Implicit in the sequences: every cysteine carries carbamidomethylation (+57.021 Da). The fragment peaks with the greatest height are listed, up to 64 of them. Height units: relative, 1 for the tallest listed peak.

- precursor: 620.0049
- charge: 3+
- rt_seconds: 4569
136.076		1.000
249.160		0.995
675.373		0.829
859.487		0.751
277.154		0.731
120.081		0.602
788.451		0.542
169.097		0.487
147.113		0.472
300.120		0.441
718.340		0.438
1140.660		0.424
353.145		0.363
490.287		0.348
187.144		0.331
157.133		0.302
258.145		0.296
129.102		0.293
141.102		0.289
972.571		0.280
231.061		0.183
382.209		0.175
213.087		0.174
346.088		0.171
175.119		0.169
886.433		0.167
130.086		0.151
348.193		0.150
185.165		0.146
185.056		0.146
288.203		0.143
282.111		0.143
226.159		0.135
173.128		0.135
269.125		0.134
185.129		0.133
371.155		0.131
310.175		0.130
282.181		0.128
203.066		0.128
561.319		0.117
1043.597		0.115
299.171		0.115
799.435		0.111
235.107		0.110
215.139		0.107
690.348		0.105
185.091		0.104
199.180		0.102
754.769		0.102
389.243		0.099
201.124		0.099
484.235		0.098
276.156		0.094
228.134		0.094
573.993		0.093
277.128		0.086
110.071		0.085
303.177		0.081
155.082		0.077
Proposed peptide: LYAPDSAPALAINATIEK
Confidence in the match: confident
PTMs: none; Elemental formula: C84H136N20O27; Precursor error: +2.4 ppm; Share of listed intensity explained: 77%; Bond coverage: 13 of 17; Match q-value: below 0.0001; From protein: Photosystem I reaction center subunit III (A0A3Q7F386); Position in protein: 105-122; Protein's organism: Solanum lycopersicum; Neutral mass: 1856.993 Da; Order taken from the database: L1-Y2, P4-A7
Explained peaks: [(147.11, "y1"), (276.16, "y2"), (389.24, "y3"), (490.29, "y4"), (561.32, "y5"), (675.37, "y6"), (788.45, "y7"), (859.49, "y8"), (972.57, "y9"), (1043.60, "y10"), (1140.66, "y11"), (277.15, "b2"), (348.19, "b3"), (718.34, "b7"), (886.43, "b9"), (129.10, "y1-H2O"), (130.09, "y1-NH3"), (258.15, "y2-H2O"), (249.16, "a2"), (690.35, "a7"), (141.10, "int(AP-CO)"), (157.13, "int(AL-CO)"), (169.10, "int(AP)"), (185.06, "int(DS-H2O)"), (185.09, "int(PD-CO)"), (185.13, "int(AL)"), (187.14, "int(TI-CO)"), (203.07, "int(DS)"), (213.09, "int(PD)"), (215.14, "int(TI)"), (228.13, "int(IN)"), (235.11, "int(YA)"), (282.11, "int(PDS-H2O)"), (282.18, "int(PAL)"), (299.17, "int(AIN)"), (300.12, "int(PDS)"), (371.16, "int(APDS)"), (136.08, "imm Y")]

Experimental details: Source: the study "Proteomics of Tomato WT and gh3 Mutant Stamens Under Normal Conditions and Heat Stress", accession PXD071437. The biological source of the sample is Solanum lycopersicum. Conditions of this sample: strain: Micro-Tom; material: stamens from 10 mm floral buds. enzyme=trypsin. Note that the instrument was Q Exactive.